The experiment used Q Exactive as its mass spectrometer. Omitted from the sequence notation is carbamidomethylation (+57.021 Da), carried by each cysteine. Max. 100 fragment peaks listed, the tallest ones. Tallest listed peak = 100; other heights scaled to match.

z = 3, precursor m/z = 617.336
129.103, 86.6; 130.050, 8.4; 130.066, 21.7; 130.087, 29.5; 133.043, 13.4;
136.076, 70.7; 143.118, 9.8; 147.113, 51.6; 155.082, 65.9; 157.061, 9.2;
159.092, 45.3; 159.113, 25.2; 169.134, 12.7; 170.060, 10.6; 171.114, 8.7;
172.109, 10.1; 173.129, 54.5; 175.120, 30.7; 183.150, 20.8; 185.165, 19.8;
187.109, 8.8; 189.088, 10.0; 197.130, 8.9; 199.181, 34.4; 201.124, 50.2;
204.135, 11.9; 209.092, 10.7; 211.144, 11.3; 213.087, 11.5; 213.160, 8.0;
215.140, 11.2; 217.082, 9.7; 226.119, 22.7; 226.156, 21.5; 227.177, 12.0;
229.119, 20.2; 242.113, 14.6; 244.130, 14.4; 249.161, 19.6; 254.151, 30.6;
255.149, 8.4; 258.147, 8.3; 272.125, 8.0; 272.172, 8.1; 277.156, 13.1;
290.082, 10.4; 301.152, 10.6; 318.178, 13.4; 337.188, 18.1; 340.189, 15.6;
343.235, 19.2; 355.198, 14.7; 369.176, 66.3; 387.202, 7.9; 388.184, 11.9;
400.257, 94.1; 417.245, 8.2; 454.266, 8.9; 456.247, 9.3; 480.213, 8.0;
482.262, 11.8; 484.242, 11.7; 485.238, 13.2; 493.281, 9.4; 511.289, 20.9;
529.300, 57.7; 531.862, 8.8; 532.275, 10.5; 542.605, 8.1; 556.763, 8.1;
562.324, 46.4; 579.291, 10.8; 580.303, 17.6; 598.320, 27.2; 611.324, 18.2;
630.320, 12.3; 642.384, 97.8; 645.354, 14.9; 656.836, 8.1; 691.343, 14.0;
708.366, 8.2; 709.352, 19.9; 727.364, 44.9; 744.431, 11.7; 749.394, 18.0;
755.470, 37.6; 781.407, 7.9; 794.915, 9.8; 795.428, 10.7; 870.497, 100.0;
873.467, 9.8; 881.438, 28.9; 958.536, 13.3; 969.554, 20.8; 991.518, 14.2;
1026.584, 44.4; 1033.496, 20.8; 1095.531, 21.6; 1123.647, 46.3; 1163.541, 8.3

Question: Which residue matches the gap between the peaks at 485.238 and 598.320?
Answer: The interval measures 113.082 and matches leucine or isoleucine (L/I), residue mass 113.084.

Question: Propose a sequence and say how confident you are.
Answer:
1) DKSGPLQ(deam)PGVDIIEGPVK, firm, 99%

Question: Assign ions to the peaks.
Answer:
| m/z | ion |
|---|---|
| 147.113 | y1 |
| 343.235 | y3 |
| 400.257 | y4 |
| 529.300 | y5 |
| 642.384 | y6 |
| 755.470 | y7 |
| 870.497 | y8 |
| 1026.584 | y10 |
| 1123.647 | y11 |
| 562.324 | y11 2+ |
| 244.130 | b2 |
| 388.184 | b4 |
| 485.238 | b5 |
| 598.320 | b6 |
| 727.364 | b7 |
| 881.438 | b9 |
| 1095.531 | b11 |
| 129.103 | y1-H2O |
| 130.087 | y1-NH3 |
| 511.289 | y5-H2O |
| 795.428 | y16-NH3 2+ |
| 226.119 | b2-H2O |
| 709.352 | b7-H2O |
| 155.082 | int. GP |
| 169.134 | int. PV-CO |
| 183.150 | int. PL-CO |
| 197.130 | int. PV |
| 199.181 | int. II-CO |
| 201.124 | int. DI-CO |
| 211.144 | int. PL |
| 227.177 | int. II |
| 229.119 | int. DI |
| 242.113 | int. SGP |
| 254.151 | int. PGV |
| 272.125 | int. GVD |
| 340.189 | int. PLQ(deam) |
| 355.198 | int. SGPL |
| 369.176 | int. PGVD |
| 482.262 | int. PGVDI |
| 255.149 | int. PGV iso1 |

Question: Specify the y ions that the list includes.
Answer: y1, y3, y4, y5, y6, y7, y8, y10 and y11.